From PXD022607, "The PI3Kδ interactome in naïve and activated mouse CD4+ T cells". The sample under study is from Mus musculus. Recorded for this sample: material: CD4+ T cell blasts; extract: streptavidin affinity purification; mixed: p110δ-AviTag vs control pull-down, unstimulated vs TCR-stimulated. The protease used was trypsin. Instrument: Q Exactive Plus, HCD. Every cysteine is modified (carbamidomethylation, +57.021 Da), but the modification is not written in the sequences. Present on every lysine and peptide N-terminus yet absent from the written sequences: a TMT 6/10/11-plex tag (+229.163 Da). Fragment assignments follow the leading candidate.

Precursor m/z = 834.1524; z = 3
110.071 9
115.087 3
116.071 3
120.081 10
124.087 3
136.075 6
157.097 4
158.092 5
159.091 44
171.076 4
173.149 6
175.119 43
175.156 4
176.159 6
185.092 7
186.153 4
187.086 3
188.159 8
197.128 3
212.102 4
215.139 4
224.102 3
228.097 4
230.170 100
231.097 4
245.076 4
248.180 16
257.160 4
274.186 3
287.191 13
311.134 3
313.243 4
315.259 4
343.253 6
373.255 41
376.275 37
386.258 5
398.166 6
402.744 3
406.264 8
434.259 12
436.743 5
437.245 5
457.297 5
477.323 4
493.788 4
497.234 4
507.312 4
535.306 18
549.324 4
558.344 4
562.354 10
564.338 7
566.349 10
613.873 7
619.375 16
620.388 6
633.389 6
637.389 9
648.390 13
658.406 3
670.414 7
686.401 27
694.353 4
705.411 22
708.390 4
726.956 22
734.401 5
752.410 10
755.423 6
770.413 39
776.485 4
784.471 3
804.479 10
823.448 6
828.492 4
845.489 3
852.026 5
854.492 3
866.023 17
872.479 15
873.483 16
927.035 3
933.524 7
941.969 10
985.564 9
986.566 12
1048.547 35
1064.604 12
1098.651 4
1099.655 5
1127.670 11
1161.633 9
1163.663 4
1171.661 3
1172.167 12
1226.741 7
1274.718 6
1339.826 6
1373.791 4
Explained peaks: 120.08: Imm-F; 157.10: GV internal; 158.09: y1-NH3; 175.12: y1; 197.13: TL-H2O internal; 212.10: PN internal; 215.14: TL internal; 230.17: tag ion; 245.08: ED internal; 257.16: y2-NH3; 274.19: y2; 287.19: b1; 373.26: y3; 398.17: PNAD internal; 406.26: a2; 434.26: b2; 497.23: PNADV internal; 507.31: a3; 535.31: b3; 564.34: y8++; 613.87: y9++; 648.39: b4; 670.41: y10++; 705.41: b5; 726.96: y11++; 752.41: y7-H2O; 770.41: y7; 776.49: a6; 784.47: y12++; 804.48: b6; 866.02: b12++; 927.04: y15++; 933.52: b7; 1048.55: b8; 1064.60: b16++; 1127.67: y8; 1161.63: b9; 1163.66: b18++; 1226.74: y9; 1274.72: b10; 1339.83: y10; 1373.79: b11
Proposed peptide: GFTLGVEDILVKPNADVVR
Conf.: very strong
Competing matches: nothing close
Elemental formula: C108[13C]8H192N26[15N]2O32; Calculated monoisotopic mass: 2499.4467 Da; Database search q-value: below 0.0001; From protein: DNA-directed RNA polymerase I subunit RPA1 (Polr1a, O35134); Position in protein: 801-819; Species: Mus musculus; Measured neutral mass: 2499.435 Da